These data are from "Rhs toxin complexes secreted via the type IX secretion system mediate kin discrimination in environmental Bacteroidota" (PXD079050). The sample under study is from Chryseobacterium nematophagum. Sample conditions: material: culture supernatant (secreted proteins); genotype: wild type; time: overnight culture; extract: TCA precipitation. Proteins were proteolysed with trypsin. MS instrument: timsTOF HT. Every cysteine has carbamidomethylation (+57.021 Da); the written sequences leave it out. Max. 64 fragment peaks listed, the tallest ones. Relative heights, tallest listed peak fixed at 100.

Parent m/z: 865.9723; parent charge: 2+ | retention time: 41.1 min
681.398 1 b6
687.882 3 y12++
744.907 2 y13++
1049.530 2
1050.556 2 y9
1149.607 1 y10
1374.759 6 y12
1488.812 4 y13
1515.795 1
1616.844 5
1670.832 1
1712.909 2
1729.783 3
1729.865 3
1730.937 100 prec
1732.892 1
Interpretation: IENPKVYNLDIN[+0.9840]GLK
How sure: fair, 75%
Alternatives: IENPKVYN[+0.9840]LDINGLK - speculative, 10%; none of these - speculative, 15%
The doubt is over which residue is modified.